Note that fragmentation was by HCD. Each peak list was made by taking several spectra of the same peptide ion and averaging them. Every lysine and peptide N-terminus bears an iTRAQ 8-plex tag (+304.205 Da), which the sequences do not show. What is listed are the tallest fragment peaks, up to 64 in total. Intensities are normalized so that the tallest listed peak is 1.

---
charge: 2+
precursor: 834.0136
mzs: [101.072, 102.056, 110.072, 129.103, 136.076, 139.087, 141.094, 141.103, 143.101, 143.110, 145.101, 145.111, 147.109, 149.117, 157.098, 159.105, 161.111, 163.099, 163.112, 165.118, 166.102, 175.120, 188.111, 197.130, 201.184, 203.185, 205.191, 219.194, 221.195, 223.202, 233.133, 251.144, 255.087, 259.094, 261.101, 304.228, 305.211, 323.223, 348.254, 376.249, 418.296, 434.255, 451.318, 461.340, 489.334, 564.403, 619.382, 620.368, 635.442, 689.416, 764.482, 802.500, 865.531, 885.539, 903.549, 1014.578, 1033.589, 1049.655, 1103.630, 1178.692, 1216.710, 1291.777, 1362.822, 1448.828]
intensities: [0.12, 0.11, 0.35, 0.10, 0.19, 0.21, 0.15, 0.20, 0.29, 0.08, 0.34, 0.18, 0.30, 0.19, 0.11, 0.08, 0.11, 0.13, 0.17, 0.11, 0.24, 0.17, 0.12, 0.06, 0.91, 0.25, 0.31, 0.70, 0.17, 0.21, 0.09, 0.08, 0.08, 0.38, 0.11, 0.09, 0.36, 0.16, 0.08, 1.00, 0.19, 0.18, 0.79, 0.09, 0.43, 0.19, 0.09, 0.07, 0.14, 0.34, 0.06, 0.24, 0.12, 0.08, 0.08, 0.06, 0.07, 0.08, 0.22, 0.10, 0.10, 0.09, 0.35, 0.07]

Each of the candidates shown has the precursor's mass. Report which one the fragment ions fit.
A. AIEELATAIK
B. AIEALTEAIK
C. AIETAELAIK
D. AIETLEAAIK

B fits best.

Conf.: 99%
Fragment matches: Imm-E at 102.056, tag ion at 305.211, a1 at 348.254, b1 at 376.249, y1 at 451.318, a2 at 461.340, b2 at 489.334, y2 at 564.403, y3 at 635.442, b4 at 689.416, y4 at 764.482, b5 at 802.500, y5 at 865.531, b6-H2O at 885.539, b6 at 903.549, b7-H2O at 1014.578, y7 at 1049.655, b8 at 1103.630, y8 at 1178.692, b9 at 1216.710, y9 at 1291.777